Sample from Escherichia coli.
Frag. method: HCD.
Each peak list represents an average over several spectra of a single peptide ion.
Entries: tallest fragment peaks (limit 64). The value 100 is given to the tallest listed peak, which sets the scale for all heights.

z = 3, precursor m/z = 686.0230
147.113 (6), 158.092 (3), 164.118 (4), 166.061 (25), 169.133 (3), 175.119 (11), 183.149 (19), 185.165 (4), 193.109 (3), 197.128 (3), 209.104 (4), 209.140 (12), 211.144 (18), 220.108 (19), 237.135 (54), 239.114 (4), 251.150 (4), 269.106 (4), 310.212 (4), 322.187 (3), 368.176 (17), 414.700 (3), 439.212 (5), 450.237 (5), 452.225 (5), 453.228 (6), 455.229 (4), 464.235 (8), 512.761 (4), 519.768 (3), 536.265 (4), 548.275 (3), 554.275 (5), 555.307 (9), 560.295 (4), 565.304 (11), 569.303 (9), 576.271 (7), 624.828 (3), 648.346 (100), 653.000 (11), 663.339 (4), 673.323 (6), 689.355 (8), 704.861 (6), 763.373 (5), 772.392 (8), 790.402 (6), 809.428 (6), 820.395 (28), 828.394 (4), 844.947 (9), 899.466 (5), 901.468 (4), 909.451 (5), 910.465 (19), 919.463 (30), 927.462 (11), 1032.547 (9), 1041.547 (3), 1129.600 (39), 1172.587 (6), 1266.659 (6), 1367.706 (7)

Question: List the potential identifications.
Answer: VHMAHITHPLVGDPVYGGR (99%)

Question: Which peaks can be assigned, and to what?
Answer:
y1: 175.119
y4: 452.225
y6: 648.346
y7: 763.373
y8: 820.395
y9: 919.463
y10: 1032.547
y11: 1129.600
y11(2+): 565.304
y12: 1266.659
y13: 1367.706
y15(2+): 809.428
y16(2+): 844.947
y17(2+): 910.465
y18(3+): 653.000
b2: 237.135
b3: 368.176
b4: 439.212
b4(2+): 220.108
b5: 576.271
b6: 689.355
b7: 790.402
b8: 927.462
b8(2+): 464.235
b9(2+): 512.761
b10(2+): 569.303
b13(2+): 704.861
y1-NH3: 158.092
y12-H2O(2+): 624.828
b7-H2O: 772.392
b8-H2O: 909.451
b8-H2O(2+): 455.229
b10-H2O(2+): 560.295
a2: 209.140
a5: 548.275
a8: 899.466
int PV-CO: 169.133
int PL-CO: 183.149
int PV: 197.128
int AH: 209.104
int PL: 211.144
int TH: 239.114
int HI: 251.150
int HM: 269.106
int PLV: 310.212
int AHI: 322.187
int MAHI: 453.228